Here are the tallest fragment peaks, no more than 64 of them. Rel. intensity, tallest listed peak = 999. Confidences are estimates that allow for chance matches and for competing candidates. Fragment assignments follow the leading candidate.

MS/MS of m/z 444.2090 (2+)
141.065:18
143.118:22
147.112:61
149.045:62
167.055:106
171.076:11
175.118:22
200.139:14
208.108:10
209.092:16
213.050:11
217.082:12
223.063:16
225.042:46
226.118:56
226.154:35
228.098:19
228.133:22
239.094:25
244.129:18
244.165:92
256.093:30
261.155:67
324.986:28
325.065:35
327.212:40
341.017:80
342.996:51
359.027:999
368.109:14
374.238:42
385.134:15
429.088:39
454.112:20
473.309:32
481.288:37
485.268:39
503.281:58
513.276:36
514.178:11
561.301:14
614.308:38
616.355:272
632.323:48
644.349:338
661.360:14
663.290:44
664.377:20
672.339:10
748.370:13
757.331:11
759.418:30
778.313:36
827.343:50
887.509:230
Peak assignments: 141.065 -> b1 | 147.112 -> y1 | 228.098 -> a2 | 244.129 -> y2-NH3 | 256.093 -> b2 | 261.155 -> y2 | 368.109 -> b3-NH3 | 374.238 -> y3 | 385.134 -> b3 | 485.268 -> y4-H2O | 503.281 -> y4 | 514.178 -> b4 | 614.308 -> y5-H2O | 632.323 -> y5
Rank 1: [+26.0157]-NDEELNK
Assignment confidence: tentative, 40%
Neutral mass: 886.403 Da

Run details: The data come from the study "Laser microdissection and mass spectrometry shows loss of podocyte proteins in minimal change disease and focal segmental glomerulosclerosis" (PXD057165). Taxonomy: Homo sapiens. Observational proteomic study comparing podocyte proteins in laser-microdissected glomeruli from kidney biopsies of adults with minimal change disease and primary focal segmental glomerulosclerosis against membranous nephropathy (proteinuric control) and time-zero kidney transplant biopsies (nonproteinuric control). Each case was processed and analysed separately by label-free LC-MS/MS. Sample conditions: material: kidney glomeruli (laser-microdissected, FFPE biopsy); clinical group: membranous nephropathy. Protease used: trypsin. Acquired on Q Exactive.